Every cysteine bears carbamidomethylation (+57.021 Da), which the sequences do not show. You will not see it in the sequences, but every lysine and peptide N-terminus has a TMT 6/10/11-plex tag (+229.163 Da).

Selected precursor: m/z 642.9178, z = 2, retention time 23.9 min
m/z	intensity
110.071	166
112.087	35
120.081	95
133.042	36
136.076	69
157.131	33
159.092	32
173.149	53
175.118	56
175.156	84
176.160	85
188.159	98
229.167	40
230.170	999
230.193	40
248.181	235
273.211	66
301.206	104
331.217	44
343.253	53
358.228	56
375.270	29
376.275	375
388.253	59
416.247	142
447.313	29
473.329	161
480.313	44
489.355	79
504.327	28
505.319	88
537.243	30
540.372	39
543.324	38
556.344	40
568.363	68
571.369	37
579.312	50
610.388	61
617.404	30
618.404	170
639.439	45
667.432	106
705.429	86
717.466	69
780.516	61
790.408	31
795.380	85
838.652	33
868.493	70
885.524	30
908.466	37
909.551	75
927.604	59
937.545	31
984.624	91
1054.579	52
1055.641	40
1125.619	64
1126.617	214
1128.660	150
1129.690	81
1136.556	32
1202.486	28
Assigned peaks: {"376.275": "y1+", "505.319": "y2+", "618.404": "y3+", "717.466": "y4+", "927.604": "y6+", "984.624": "y7+", "301.206": "b1+", "358.228": "b2+", "568.363": "b4+", "667.432": "b5+", "780.516": "b6+", "909.551": "b7+", "273.211": "a1+", "540.372": "a4+", "639.439": "a5+", "230.170": "tag ion"}
Peptide call: AGPLVIEK
ID confidence: near certain, 99%
Modified residues: only the fixed ones; Chemical formula: C54[13C]8H107N11[15N]2O15; Mass error: -0.6 ppm; Bonds covered: 6 of 7; Protein: Phosphatidylinositol 4,5-bisphosphate 3-kinase catalytic subunit gamma isoform (PIK3CG, A0A8V0XVL2); Residues: 816-823; Order not fixed by the main ion series: P3-L4

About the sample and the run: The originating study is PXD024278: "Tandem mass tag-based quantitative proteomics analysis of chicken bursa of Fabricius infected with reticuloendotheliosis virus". Origin (species): Gallus gallus. The peptides come from proteins digested with trypsin. Measured on Q Exactive Plus (HCD).